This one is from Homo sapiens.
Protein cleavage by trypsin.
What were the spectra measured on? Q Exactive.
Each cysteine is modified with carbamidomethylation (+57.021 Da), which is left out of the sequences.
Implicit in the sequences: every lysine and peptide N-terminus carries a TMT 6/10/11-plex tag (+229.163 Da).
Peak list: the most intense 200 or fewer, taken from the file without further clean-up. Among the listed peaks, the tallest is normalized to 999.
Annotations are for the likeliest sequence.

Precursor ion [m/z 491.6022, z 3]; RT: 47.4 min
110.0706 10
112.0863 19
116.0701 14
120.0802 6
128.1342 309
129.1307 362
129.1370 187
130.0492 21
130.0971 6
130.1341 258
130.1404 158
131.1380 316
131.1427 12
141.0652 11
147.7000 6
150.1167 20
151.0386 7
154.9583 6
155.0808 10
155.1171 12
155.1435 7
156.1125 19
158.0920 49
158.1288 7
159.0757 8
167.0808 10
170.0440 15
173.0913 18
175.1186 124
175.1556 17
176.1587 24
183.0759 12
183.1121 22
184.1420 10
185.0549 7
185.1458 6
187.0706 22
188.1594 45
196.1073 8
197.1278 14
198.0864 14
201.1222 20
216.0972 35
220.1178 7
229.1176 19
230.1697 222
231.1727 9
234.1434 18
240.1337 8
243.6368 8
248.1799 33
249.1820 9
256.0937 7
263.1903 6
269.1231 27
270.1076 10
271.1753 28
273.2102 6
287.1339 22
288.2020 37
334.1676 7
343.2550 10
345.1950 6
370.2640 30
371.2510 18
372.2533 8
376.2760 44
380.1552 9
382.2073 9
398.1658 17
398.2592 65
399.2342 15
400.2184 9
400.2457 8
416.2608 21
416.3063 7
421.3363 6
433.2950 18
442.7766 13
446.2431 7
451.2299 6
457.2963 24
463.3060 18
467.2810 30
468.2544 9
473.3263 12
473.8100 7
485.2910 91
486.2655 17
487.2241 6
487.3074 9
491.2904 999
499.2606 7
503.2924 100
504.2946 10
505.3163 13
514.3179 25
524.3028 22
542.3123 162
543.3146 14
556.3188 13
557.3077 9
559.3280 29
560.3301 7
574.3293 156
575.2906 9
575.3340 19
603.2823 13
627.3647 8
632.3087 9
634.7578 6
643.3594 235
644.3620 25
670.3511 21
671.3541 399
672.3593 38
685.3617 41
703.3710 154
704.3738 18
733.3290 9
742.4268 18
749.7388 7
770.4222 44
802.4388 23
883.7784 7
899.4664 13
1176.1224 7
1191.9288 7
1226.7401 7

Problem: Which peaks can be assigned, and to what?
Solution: 175.1186 [y(1)]; 288.2020 [y(2)]; 416.2608 [y(3)]; 503.2924 [y(4)]; 574.3293 [y(5)]; 703.3710 [y(6)]; 802.4388 [y(7)]; 398.2592 [b(2)]; 485.2910 [b(3)]; 542.3123 [b(4)]; 671.3541 [b(5)]; 770.4222 [b(6)]; 899.4664 [b(7)]; 158.0920 [y(1)-NH3]; 271.1753 [y(2)-NH3]; 399.2342 [y(3)-NH3]; 486.2655 [y(4)-NH3]; 243.6368 [y(4)-NH3++]; 556.3188 [y(5)-H2O]; 557.3077 [y(5)-NH3]; 685.3617 [y(6)-H2O]; 467.2810 [b(3)-H2O]; 524.3028 [b(4)-H2O]; 370.2640 [a(2)]; 457.2963 [a(3)]; 514.3179 [a(4)]; 643.3594 [a(5)]; 742.4268 [a(6)]; 141.0652 [internal AS-H2O]; 159.0757 [internal AS]; 187.0706 [internal GE]; 198.0864 [internal SQ-H2O]; 201.1222 [internal EV-CO]; 216.0972 [internal SQ]; 229.1176 [internal EV]; 269.1231 [internal ASQ-H2O]; 287.1339 [internal ASQ]; 400.2184 [internal ASQL]; 112.0863 [immonium R-NH3]; 230.1697 [cleaved tag]; 128.1342 [tag reporter]; 129.1307 [tag reporter]; 129.1370 [tag reporter]; 130.1341 [tag reporter]; 130.1404 [tag reporter]; 131.1380 [tag reporter]; 131.1427 [tag reporter]; 231.1727 [cleaved tag isotope]; 504.2946 [y(4) isotope]; 543.3146 [b(4) isotope]; 575.3340 [y(5) isotope]; 644.3620 [a(5) isotope]; 672.3593 [b(5) isotope]; 704.3738 [y(6) isotope]

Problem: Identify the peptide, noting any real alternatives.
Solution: PASGEVEASQLR
Match confidence: firm